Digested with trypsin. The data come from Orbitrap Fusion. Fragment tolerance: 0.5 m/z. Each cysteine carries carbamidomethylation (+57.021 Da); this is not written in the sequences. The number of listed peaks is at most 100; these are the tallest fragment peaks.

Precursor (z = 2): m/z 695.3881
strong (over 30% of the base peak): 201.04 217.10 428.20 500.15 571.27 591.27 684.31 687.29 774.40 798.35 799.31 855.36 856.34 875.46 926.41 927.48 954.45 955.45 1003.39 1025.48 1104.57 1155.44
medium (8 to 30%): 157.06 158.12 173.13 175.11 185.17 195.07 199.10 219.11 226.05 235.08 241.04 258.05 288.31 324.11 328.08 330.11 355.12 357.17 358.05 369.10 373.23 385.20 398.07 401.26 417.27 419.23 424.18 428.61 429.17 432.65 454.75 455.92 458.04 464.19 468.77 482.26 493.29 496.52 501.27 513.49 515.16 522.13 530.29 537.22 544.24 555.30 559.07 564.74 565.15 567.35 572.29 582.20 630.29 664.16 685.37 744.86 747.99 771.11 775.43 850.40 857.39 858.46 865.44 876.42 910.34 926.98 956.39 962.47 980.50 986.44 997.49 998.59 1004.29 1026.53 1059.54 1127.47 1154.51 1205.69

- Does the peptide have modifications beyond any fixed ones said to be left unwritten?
  None.

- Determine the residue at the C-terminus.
  R, that is, arginine.

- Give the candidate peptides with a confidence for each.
  LATTQTSGQTLLR
Est. probability: 99%

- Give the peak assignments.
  {"157.06": "a2 or y1-H2O", "175.11": "y1", "185.17": "b2", "258.05": "a3", "288.31": "y2", "369.10": "b4-H2O", "401.26": "y3", "515.16": "b5", "630.29": "y5", "687.29": "y6", "774.40": "y7", "775.43": "y7 13C", "875.46": "y8", "876.42": "y8 13C", "986.44": "y9-NH3", "1003.39": "y9", "1004.29": "y9 13C", "1104.57": "y10", "1205.69": "y11"}

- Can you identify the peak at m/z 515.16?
  m/z 515.16 represents b5, namely the first 5 residues (LATTQ), charge 1+.